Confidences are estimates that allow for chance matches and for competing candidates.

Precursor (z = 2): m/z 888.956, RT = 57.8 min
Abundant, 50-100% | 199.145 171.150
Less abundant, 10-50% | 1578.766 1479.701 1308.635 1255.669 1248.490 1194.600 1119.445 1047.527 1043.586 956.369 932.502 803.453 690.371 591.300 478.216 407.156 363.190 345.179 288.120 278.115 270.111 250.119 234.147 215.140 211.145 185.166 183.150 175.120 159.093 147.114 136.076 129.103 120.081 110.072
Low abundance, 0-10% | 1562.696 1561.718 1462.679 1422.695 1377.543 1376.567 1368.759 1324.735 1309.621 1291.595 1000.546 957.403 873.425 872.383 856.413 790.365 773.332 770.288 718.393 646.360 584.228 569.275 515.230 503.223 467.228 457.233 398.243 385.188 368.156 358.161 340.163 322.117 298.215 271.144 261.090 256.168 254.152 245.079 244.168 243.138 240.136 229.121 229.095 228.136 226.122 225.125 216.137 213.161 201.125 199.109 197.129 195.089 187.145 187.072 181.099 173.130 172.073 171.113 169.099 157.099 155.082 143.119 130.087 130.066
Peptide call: VVVGNNFDEIVLDESK, 99%
Chemical formula: C78H125N19O28
Intensity explained: 54%
Cleavages seen: 14 of 15
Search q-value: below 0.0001
Order not fixed by the main ion series: none
Annotation:
147.114,y1
234.147,y2
363.190,y3
478.216,y4
591.300,y5
690.371,y6
803.453,y7
932.502,y8
1047.527,y9
1194.600,y10
1308.635,y11
1422.695,y12
1479.701,y13
1578.766,y14
199.145,b2
298.215,b3
129.103,y1-H2O
130.087,y1-NH3
216.137,y2-H2O
345.179,y3-H2O
1291.595,y11-NH3
1462.679,y13-NH3
171.150,a2
157.099,internal VG
172.073,internal GN
185.166,internal IV-CO
201.125,internal LD-CO
213.161,internal IV
229.095,internal NN
229.121,internal LD
245.079,internal DE
256.168,internal VVG
271.144,internal VGN
358.161,internal DEI
385.188,internal VGNN
457.233,internal DEIV
120.081,imm. F
Another precursor seems to contribute: NYELPDGQVITIGAER, 2+, precursor 887.96. Ions: y1 175.120, b2 278.115, b3 407.156, y6 646.360, y10 1043.586, y12 1255.669, y13 1368.759

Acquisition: The digest was prepared with trypsin. Tandem mass spectra were obtained by HCD.